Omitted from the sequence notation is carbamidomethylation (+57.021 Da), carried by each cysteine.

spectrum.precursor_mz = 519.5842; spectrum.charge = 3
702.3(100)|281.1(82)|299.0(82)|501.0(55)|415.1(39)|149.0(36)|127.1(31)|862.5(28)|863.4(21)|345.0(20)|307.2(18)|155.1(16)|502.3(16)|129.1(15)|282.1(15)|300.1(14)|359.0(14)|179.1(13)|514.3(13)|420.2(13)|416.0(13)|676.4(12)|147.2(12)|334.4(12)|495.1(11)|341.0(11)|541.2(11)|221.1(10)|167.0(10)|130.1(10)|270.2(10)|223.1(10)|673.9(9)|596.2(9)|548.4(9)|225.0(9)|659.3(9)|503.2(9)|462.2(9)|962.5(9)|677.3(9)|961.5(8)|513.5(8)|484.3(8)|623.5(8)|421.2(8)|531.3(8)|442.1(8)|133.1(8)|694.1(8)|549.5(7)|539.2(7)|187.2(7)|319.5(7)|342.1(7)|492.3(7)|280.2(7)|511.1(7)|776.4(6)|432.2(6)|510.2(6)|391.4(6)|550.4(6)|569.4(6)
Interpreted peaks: y1 +K (147.2); y2 +C (307.2); y3 +L (420.2); y4 +Q (548.4); y5 +Q (676.4); y7 +SV (862.5); y8 +V (961.5); y12 2+ (702.3); y13 3+ +P (501.0); b2 +GP (155.1); b6 (596.2); b6 2+ (299.0); b11 2+ (569.4); y1-H2O (129.1); y4-NH3 (531.3); y5-NH3 (659.3); a2 (127.1)
What it could be:
#1 GPGCSHVSVQQLCK - confident
Modifications: only the fixed ones
Formula: C63H105N21O21S2
Monoisotopic mass: 1555.7235 Da
Precursor error: +4.6 ppm
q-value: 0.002
Protein: Cysteine rich secretory protein 1 (CRISP1, A0A8D0S0L0)
Position in protein: 226-239
Observed mass: 1555.731 Da
Order not fixed by the main ion series: G3-H6, S8-V9

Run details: The sample under study is from Sus scrofa domesticus. The proteins underwent trypsin digestion. Precursor fragmentation: HCD. Fragment m/z values are accurate only to about 0.5.